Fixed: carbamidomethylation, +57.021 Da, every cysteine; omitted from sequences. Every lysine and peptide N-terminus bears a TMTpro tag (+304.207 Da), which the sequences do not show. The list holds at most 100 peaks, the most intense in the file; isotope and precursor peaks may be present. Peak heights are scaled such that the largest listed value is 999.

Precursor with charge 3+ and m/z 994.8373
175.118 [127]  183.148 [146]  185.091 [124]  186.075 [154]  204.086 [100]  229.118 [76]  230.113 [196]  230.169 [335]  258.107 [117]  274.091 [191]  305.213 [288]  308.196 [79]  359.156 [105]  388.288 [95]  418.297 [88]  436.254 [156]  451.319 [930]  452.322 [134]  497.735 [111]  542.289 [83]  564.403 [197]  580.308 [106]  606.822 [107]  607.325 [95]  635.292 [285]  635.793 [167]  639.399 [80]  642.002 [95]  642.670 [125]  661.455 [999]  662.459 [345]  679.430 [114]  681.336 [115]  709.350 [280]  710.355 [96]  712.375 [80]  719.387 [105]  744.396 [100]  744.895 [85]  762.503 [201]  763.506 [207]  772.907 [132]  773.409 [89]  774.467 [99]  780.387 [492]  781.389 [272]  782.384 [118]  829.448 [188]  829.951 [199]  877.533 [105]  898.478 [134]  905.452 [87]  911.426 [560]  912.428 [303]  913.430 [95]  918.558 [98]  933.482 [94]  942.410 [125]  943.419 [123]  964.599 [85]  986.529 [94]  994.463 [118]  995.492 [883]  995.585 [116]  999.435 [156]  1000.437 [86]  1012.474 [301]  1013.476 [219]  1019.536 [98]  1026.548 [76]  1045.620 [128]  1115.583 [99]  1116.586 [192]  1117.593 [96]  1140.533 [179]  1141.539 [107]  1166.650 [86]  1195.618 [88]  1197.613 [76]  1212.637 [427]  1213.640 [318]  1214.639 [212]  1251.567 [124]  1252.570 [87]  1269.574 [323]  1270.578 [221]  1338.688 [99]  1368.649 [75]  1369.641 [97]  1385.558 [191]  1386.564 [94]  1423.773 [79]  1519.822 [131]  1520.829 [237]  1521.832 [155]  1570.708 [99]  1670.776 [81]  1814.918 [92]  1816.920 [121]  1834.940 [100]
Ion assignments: 661.455: y3 | 451.319: y1 | 911.426: b5 | 780.387: b4 | 662.459: y3 isotope | 1269.574: b8 | 912.428: b5 isotope | 1012.474: b6 | 305.213: cleaved tag | 709.350: b3 | 781.389: b4 isotope | 1270.578: b8 isotope | 1013.476: b6 isotope | 762.503: y4 | 564.403: y2 | 1140.533: b7 | 452.322: y1 isotope | 1251.567: b8-H2O | 1141.539: b7 isotope | 580.308: b2 | 359.156: int TQE | 1570.708: b11 | 1369.641: b9 isotope | 710.355: b3 isotope | 913.430: b5 2nd isotope | 1252.570: b8-H2O isotope | 1166.650: y8 | 964.599: y6 | 1368.649: b9
Likeliest peptide: M[+15.9949]QEAMTQEVSDVFSDTTTPIK
Confidence in the match: 99%
Elemental formula: C115[13C]14H210N26[15N]4O45S2
Monoisotopic mass: 2981.4859 Da
Precursor error: +1.4 ppm
Share of listed intensity explained: 42%
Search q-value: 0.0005
Taxon: Homo sapiens
Stretches of unproven order: M1-Q2, S10-D11, V12-F13, S14-D15

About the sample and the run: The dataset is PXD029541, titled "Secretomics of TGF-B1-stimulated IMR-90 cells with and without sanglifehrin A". The sample derives from Homo sapiens. The enzyme used for digestion was trypsin.